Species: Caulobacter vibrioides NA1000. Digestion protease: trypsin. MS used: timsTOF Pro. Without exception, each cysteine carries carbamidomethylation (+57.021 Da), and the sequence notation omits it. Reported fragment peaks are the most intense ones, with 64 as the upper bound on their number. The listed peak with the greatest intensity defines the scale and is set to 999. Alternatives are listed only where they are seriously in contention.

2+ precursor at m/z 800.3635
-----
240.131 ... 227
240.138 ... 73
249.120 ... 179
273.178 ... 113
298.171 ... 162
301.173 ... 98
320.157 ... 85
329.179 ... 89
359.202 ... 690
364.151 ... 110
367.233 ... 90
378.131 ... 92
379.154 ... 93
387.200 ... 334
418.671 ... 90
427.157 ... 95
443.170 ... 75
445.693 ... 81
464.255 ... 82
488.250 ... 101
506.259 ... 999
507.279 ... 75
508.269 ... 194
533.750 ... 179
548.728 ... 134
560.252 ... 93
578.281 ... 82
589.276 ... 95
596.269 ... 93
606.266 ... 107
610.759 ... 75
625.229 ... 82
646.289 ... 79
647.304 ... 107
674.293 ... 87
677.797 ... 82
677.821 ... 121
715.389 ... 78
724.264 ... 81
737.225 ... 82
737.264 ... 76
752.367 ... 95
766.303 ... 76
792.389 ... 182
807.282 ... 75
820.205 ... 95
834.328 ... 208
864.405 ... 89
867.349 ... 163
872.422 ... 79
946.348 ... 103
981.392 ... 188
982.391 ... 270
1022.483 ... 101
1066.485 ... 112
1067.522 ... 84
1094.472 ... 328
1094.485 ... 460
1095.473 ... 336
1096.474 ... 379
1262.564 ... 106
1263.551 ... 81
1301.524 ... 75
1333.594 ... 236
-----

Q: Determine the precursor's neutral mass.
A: Take the m/z, subtract 1.00728, multiply what remains by 2, and you get 1598.712 Da.

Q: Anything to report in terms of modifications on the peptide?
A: No reportable modification.

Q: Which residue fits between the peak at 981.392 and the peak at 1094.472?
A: The match is leucine or isoleucine (L/I): gap 113.080, residue mass 113.084.

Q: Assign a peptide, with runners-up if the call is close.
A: AGVTCAGGCFIPAAFT - 99%

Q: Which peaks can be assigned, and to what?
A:
y2-H2O: 249.120
y3-H2O: 320.157
b4: 329.179
int(PAAF): 387.200
y5-H2O: 488.250
y5: 506.259
b6: 560.252
b8: 674.293
b9: 834.328
b10: 981.392
y10-H2O: 1022.483
a11: 1066.485
b11: 1094.472
b11 iso1: 1095.473
b11 iso2: 1096.474
b13: 1262.564
b14: 1333.594

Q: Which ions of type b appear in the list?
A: b4, b6, b8, b9, b10, b11, b13 and b14.

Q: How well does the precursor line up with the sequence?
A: Error -6.1 ppm vs. calculated m/z 800.3683.